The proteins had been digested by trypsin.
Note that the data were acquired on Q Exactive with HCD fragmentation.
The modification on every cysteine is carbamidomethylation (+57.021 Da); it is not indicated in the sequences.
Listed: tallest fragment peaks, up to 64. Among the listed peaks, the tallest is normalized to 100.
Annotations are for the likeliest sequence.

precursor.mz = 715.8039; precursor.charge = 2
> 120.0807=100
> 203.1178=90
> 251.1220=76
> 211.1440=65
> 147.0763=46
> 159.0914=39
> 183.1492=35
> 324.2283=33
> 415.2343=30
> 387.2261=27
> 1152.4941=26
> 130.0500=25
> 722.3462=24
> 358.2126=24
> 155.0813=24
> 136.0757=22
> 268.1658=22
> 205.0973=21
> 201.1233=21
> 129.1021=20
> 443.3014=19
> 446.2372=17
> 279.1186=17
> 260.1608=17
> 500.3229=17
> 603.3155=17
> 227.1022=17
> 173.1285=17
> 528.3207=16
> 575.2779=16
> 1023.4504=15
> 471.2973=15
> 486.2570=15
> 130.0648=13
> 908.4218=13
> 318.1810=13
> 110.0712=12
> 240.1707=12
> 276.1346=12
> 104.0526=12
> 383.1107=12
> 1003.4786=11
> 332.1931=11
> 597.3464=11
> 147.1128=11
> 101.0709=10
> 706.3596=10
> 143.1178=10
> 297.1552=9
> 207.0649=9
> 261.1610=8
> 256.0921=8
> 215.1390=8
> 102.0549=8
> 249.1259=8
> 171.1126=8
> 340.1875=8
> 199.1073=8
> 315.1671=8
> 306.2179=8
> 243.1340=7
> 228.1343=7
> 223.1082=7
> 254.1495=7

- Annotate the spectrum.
  y1 +K = 147.11, y3 +GQ = 332.19, y4 +N = 446.24, y5 +E = 575.28, y6 +F = 722.35, y7 +W = 908.42, y8 +D = 1023.45, y9 +E = 1152.49, b2 +FM = 279.12, y1-H2O = 129.10, y3-NH3 = 315.17, a2 = 251.12, Imm-Q = 101.07, Imm-E = 102.05, Imm-M = 104.05, Imm-F = 120.08, Imm-W = 159.09

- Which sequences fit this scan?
  FMEDWFENGQK [99%]

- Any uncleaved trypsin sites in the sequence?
  The peptide contains none.

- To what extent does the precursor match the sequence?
  -2.8 ppm, based on a calculated m/z of 715.8059.

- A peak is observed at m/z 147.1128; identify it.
  That peak, m/z 147.1128, is y1: the last residue (K), charge 1+.